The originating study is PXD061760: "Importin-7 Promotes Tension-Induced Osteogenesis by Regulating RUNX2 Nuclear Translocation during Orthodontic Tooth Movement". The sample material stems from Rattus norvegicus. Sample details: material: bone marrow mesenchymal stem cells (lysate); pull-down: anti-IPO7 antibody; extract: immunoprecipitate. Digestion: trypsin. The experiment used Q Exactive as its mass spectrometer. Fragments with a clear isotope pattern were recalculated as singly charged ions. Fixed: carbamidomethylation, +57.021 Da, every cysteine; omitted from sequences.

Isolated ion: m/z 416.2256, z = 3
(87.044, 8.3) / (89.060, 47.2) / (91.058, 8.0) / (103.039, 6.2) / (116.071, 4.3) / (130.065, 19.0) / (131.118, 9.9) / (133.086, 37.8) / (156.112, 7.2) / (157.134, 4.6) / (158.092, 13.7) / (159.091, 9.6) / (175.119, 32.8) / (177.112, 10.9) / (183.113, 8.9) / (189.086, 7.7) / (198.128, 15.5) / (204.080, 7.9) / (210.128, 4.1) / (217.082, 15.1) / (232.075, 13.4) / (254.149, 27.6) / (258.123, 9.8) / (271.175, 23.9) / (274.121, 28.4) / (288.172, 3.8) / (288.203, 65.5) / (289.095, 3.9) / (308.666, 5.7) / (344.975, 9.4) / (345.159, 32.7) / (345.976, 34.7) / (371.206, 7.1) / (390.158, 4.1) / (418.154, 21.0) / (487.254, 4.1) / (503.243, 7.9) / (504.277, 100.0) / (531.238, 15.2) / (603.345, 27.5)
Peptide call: LCAWLVSELR 99%
Modified residues: only the fixed ones; Elemental formula: C56H91N15O15S; Error: +0.8 ppm; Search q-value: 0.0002; Protein match: Protein FAM98A (Fam98a, Q5FWT1); Species: Rattus norvegicus; Order not fixed by the main ion series: L1-C2, S7-E8
Assigned peaks:
175.119,y1+
288.203,y2+
504.277,y4+
603.345,y5+
274.121,b2+
345.159,b3+
531.238,b4+
158.092,y1-NH3+
271.175,y2-NH3+
487.254,y4-NH3+
503.243,a4+
189.086,int SE-CO
204.080,int CA-CO
217.082,int SE
232.075,int CA
258.123,int AW
371.206,int AWL
418.154,int CAW
159.091,imm. W